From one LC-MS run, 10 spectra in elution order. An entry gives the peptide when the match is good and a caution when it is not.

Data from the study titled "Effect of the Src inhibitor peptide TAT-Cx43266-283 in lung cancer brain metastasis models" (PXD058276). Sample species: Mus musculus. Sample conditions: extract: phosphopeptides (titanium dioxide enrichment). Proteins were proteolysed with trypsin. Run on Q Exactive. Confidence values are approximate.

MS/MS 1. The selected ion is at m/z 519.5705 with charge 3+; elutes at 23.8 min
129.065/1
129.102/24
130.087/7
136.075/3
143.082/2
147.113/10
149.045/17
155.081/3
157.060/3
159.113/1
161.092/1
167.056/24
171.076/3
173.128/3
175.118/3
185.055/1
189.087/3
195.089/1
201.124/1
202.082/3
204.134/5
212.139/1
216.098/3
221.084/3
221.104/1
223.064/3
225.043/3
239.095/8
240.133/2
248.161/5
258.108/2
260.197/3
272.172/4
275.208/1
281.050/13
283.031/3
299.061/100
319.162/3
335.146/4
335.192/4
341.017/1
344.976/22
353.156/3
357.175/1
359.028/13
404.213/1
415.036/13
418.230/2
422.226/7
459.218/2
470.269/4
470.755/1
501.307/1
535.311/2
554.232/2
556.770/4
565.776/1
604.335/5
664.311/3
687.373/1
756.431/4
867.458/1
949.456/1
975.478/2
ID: ISQHGGSSTS[Phospho]LSSTK - 55%; or ISQHGGSS[Phospho]TSLSSTK - 15%; or ISQHGGS[Phospho]STSLSSTK - 10%; or ISQHGGSST[Phospho]SLSSTK - 5%
The doubt is over which residue is modified.
Marked peaks, taking the likeliest candidate: 129.102 = y1-H2O; 147.113 = y1; 130.087 = y1-NH3; 422.226 = y4; 248.161 = y2; 604.335 = y6-H3PO4; 335.192 = y3; 173.128 = a2; 535.311 = y5; 201.124 = b2; 404.213 = y4-H2O; 565.776 = y12-H3PO4^2+

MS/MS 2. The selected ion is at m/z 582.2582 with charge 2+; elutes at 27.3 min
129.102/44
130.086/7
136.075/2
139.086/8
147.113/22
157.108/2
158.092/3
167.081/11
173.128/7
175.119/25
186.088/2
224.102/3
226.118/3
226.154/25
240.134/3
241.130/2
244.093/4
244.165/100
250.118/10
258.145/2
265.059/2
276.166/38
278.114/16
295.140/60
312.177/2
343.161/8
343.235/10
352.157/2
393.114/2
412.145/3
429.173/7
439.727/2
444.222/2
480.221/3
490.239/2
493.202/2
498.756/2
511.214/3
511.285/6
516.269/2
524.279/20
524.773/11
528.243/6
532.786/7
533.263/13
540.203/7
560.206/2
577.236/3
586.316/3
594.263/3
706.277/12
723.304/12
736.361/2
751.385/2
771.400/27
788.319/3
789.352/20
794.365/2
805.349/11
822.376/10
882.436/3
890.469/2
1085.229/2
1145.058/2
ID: S[Phospho]PQGQNEVPK - 99%
Marked peaks: 244.165 = y2; 295.140 = b3-H3PO4; 129.102 = y1-H2O; 771.400 = y7; 226.154 = y2-H2O; 147.113 = y1; 533.263 = parent-H3PO4^2+; 723.304 = b7-H3PO4; 167.081 = b2-H3PO4; 822.376 = b8-H3PO4; 343.235 = y3; 343.161 = int NEV; 130.086 = y1-NH3; 429.173 = int GQNE; 244.093 = int NE; 226.118 = int PQ; 480.221 = b5-H3PO4; 882.436 = y8-NH3; 586.316 = y5; 158.092 = int QG-CO; 594.263 = b6-H3PO4; 498.756 = y9^2+; 186.088 = int QG; 352.157 = b4-H3PO4; 265.059 = b2; 393.114 = b3; 490.239 = y9-NH3^2+

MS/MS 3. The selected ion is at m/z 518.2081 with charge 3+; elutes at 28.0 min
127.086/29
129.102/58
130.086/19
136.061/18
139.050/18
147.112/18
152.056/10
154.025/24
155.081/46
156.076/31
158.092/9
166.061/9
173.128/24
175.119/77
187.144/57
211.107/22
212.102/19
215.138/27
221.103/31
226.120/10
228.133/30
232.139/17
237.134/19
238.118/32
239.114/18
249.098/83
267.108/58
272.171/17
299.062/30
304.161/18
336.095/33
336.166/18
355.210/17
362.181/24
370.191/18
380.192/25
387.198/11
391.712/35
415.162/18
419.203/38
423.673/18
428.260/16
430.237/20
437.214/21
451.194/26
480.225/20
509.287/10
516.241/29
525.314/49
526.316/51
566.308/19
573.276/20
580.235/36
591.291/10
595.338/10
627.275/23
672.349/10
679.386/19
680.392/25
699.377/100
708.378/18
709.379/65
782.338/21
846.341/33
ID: EHLGPGS[Phospho]SQEM[Oxidation]ER - 50%; or EHLGPGSS[Phospho]QEM[Oxidation]ER - 50%
The doubt is over which residue is modified.
Marked peaks, taking the likeliest candidate: 249.098 = b2-H2O; 175.119 = y1; 267.108 = b2; 419.203 = b4-H2O; 580.235 = y4; 516.241 = y4-CH4SO; 451.194 = y3; 380.192 = b3; 362.181 = b3-H2O; 437.214 = b4; 573.276 = b6-H2O; 212.102 = int GPG; 304.161 = y2; 239.114 = a2; 387.198 = y3-CH4SO; 591.291 = b6; 158.092 = y1-NH3

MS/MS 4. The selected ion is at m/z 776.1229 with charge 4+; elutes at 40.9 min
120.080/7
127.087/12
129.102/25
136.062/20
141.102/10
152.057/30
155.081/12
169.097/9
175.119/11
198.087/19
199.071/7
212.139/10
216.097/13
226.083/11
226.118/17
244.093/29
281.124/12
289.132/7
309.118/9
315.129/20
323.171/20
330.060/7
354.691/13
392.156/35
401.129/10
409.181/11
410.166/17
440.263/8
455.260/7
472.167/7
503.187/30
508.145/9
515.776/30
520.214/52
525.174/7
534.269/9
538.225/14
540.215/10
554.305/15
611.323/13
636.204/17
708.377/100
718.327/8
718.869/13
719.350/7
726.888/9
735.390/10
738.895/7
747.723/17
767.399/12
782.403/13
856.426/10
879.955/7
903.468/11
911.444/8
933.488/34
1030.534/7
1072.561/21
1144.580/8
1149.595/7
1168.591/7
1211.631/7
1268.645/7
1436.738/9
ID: [Gln->pyro-Glu]-QTS[Phospho]QQPAGPPAQQRPPPQGGPPQPGPGPQR - 50%; or [Gln->pyro-Glu]-QT[Phospho]SQQPAGPPAQQRPPPQGGPPQPGPGPQR - 35%
The doubt is over which residue is modified.
Marked peaks, taking the likeliest candidate: 708.377 = y7; 933.488 = y9; 515.776 = y10^2+; 1072.561 = y21^2+; 323.171 = int PPQ; 747.723 = y22^3+; 636.204 = b5; 410.166 = b4-H3PO4; 226.118 = int PAG; 554.305 = y5; 538.225 = b5-H3PO4; 354.691 = y7^2+; 611.323 = y6; 782.403 = y16^2+; 175.119 = y1; 508.145 = b4; 534.269 = int PPPQGG; 1144.580 = y12; 1030.534 = y10; 1149.595 = y23^2+

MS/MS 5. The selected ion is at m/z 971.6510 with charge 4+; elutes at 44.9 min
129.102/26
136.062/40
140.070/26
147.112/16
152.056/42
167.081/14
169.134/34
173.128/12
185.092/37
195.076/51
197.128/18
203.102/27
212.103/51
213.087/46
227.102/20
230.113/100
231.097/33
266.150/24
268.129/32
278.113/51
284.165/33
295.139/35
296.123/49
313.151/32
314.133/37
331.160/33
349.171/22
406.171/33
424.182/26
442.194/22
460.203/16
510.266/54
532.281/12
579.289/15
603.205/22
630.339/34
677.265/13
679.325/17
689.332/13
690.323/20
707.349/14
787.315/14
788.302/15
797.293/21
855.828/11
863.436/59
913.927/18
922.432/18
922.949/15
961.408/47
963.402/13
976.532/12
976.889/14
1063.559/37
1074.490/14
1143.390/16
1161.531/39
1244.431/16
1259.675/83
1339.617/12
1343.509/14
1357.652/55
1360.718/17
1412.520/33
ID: ETTQPETC[Carbamidomethyl]DGHGC[Carbamidomethyl]ETVS[Phospho]PSNSATPVSLGVQS[Phospho]PEHK - 60%; or ETTQPETC[Carbamidomethyl]DGHGC[Carbamidomethyl]ETVSPS[Phospho]NSATPVSLGVQS[Phospho]PEHK - 10%; or ETTQPETC[Carbamidomethyl]DGHGC[Carbamidomethyl]ET[Phospho]VSPSNSATPVSLGVQS[Phospho]PEHK - 10%; or ETTQPETC[Carbamidomethyl]DGHGC[Carbamidomethyl]ETVSPSNS[Phospho]ATPVSLGVQS[Phospho]PEHK - 5%; or other - 15%
The doubt is over which residue is modified.
Marked peaks, taking the likeliest candidate: 230.113 = int TQ; 1259.675 = y12-H3PO4; 863.436 = y8-H3PO4; 1357.652 = y12; 510.266 = y4; 212.103 = int TQ-H2O; 961.408 = y8; 213.087 = b2-H2O; 1161.531 = y10; 185.092 = int PS; 1063.559 = y10-H3PO4; 314.133 = b3-H2O; 630.339 = y12-H3PO4^2+; 169.134 = int PV-CO; 231.097 = b2; 331.160 = int TTQ; 313.151 = int TTQ-H2O; 203.102 = a2; 129.102 = y1-H2O; 442.194 = b4-H2O; 603.205 = int PETC[Carbamidomethyl]D; 227.102 = int PE; 197.128 = int PV; 1360.718 = y13-H3PO4; 679.325 = y12^2+; 460.203 = b4; 147.112 = y1; 579.289 = y5-H3PO4; 788.302 = y6-NH3; 707.349 = y6-H3PO4; 167.081 = int PS-H2O; 1074.490 = y9; 787.315 = y6-H2O; 677.265 = y5; 532.281 = y10-H3PO4^2+; 1339.617 = y12-H2O; 976.532 = y9-H3PO4

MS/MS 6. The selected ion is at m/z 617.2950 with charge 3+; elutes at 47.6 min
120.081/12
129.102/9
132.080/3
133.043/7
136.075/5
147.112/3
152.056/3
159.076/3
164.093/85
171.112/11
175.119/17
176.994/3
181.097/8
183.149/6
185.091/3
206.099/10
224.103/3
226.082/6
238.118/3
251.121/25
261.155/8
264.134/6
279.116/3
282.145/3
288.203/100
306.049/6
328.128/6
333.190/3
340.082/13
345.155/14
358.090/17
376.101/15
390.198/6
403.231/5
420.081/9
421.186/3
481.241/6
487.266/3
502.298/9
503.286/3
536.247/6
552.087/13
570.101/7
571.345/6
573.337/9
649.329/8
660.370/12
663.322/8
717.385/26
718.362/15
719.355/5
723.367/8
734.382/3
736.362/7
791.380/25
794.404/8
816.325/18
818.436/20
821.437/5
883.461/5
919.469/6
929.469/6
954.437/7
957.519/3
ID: LPSGS[Phospho]GPASPTTGSAVDIR - 50%; or LPS[Phospho]GSGPASPTTGSAVDIR - 30%; or LPSGSGPAS[Phospho]PTTGSAVDIR - 15%
The doubt is over which residue is modified.
Marked peaks, taking the likeliest candidate: 288.203 = y2; 717.385 = y7; 818.436 = y8; 816.325 = b9-H2O; 175.119 = y1; 660.370 = y6; 573.337 = y5; 502.298 = y4; 649.329 = b8-H3PO4; 736.362 = b9-H3PO4; 183.149 = a2; 481.241 = b6-H3PO4; 919.469 = y9; 403.231 = y3

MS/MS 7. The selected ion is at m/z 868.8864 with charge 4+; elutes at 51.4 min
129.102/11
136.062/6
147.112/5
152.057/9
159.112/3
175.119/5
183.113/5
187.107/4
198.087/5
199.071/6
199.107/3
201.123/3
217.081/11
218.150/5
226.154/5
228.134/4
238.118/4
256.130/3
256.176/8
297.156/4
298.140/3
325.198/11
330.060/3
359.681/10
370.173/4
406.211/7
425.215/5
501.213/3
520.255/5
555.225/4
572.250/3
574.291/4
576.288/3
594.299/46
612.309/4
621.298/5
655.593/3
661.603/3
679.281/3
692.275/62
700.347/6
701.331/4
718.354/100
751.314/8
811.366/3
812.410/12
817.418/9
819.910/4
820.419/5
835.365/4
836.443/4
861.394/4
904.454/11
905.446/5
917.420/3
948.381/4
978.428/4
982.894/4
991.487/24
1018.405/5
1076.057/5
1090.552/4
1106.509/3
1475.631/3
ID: RVS[Phospho]GPDPKPGSNC[Carbamidomethyl]S[Phospho]PAQSALSEVSSVPTNGMAK - 80%; or RVS[Phospho]GPDPKPGS[Phospho]NC[Carbamidomethyl]SPAQSALSEVSSVPTNGMAK - 15%
The doubt is over which residue is modified.
Marked peaks, taking the likeliest candidate: 718.354 = y7; 692.275 = b6; 594.299 = b6-H3PO4; 991.487 = y10; 217.081 = int SE; 325.198 = b3-H3PO4; 129.102 = y1-H2O; 904.454 = y9; 359.681 = y7^2+; 817.418 = y8; 256.176 = b2; 751.314 = b14-H3PO4^2+; 406.211 = y4; 199.071 = int SE-H2O; 700.347 = y7-H2O; 520.255 = y5; 226.154 = int PK; 621.298 = y6; 218.150 = y2; 1018.405 = b19-H2O^2+; 147.112 = y1; 1090.552 = y11; 370.173 = int PTNG; 701.331 = y7-NH3; 835.365 = b16-H3PO4^2+; 187.107 = int VS; 948.381 = b17^2+; 978.428 = b19-H3PO4^2+; 982.894 = b18-H2O^2+; 297.156 = int PAQ; 201.123 = y2-NH3; 199.107 = int PT; 159.112 = int VS-CO; 572.250 = int PTNGMA; 917.420 = b8; 661.603 = b18^3+; 501.213 = int PTNGM

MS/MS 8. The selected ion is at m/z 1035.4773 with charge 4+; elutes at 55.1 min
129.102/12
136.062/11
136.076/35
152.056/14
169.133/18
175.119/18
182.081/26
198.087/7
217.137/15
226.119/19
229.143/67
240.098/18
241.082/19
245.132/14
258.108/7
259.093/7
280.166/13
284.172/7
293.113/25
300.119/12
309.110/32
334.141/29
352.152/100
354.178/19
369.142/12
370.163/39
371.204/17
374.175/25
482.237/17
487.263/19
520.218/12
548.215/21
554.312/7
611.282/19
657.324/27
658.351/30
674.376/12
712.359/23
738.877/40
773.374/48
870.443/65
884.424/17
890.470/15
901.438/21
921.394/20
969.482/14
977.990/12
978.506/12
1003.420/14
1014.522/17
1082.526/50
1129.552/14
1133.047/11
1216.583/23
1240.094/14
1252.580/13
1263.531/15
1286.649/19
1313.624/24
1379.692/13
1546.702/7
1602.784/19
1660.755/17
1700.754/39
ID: QSPDHPTLGASVLHITENGPTEVDYS[Phospho]PSDIQDSSLSHK - 70%; or QSPDHPTLGASVLHITENGPT[Phospho]EVDYSPSDIQDSSLSHK - 5%; or other - 25%
The doubt is over which residue is modified.
Marked peaks, taking the likeliest candidate: 773.374 = y7; 136.076 = immonium Y; 658.351 = y6; 657.324 = y12^2+; 1313.624 = y12; 1216.583 = y11; 712.359 = b14-NH3^2+; 548.215 = b5-NH3; 901.438 = y8; 354.178 = y3-NH3; 1286.649 = b13-NH3; 371.204 = y3; 1014.522 = y9; 1660.755 = y15-H3PO4; 1129.552 = y10; 969.482 = b19-NH3^2+; 1240.094 = b24-NH3^2+; 977.990 = b19^2+; 300.119 = int SPD; 129.102 = y1-H2O; 1133.047 = b22-NH3^2+; 198.087 = b2-H2O; 284.172 = y2

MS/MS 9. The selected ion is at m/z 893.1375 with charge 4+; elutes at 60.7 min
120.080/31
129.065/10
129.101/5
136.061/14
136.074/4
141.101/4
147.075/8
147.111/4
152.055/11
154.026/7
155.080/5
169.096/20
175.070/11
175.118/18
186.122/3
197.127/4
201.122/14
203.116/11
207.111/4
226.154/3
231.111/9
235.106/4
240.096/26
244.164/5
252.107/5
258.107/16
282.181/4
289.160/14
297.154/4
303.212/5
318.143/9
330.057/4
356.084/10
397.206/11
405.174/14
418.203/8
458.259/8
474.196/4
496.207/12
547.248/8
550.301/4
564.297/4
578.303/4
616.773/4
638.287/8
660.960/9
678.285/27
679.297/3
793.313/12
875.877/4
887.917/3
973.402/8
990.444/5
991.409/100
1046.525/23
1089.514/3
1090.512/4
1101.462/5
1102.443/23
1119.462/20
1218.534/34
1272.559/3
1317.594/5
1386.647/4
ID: SST[Phospho]FSSFDNDIENHLIGGHNVVQPTDMEENR - 30%; or SSTFSS[Phospho]FDNDIENHLIGGHNVVQPTDMEENR - 25%; or SS[Phospho]TFSSFDNDIENHLIGGHNVVQPTDMEENR - 10%; or SSTFS[Phospho]SFDNDIENHLIGGHNVVQPTDMEENR - 10%; or other - 25%
The doubt is over which residue is modified.
Marked peaks, taking the likeliest candidate: 991.409 = y8; 1218.534 = y10; 120.080 = immonium F; 678.285 = y5; 1102.443 = y9-NH3; 1119.462 = y9; 175.118 = y1; 258.107 = b3-H3PO4; 405.174 = b4-H3PO4; 289.160 = y2; 496.207 = y8^2+; 793.313 = y6; 175.070 = b2; 356.084 = b3; 973.402 = y8-H2O; 147.075 = a2; 547.248 = y4; 418.203 = y3; 252.107 = int NH; 1101.462 = y9-H2O; 1317.594 = y11; 207.111 = int FS-CO; 235.106 = int FS

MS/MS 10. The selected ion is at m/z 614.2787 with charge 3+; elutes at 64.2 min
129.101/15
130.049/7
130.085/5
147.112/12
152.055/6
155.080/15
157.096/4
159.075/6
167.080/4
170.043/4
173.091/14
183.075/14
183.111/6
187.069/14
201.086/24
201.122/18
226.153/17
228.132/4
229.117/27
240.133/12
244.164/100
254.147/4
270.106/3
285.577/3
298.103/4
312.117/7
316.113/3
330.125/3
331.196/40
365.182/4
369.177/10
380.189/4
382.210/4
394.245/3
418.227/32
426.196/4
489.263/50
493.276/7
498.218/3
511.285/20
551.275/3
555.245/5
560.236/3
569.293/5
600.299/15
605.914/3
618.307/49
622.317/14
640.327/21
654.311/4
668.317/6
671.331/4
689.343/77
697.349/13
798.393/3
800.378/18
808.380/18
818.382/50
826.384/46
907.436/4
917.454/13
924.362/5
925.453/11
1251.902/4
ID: ASLGS[Phospho]LEGEVEAEASSPK - 95%
Marked peaks: 244.164 = y2; 689.343 = y7; 818.382 = y8; 489.263 = y5; 618.307 = y6; 826.384 = b9-H3PO4; 331.196 = y3; 418.227 = y4; 229.117 = int EV; 201.086 = int EA; 640.327 = b7-H3PO4; 511.285 = b6-H3PO4; 800.378 = y8-H2O; 201.122 = int SL; 226.153 = y2-H2O; 600.299 = y6-H2O; 129.101 = y1-H2O; 187.069 = int EG; 183.075 = int EA-H2O; 173.091 = int EA-CO; 697.349 = b8-H3PO4; 917.454 = y9; 147.112 = y1; 925.453 = b10-H3PO4; 312.117 = int EAE-H2O; 183.111 = int SL-H2O; 159.075 = b2; 924.362 = b9; 130.085 = y1-NH3; 157.096 = y3-H2O^2+; 254.147 = b3-H2O; 298.103 = int EGE-H2O; 671.331 = y7-H2O; 330.125 = int EAE; 316.113 = int EGE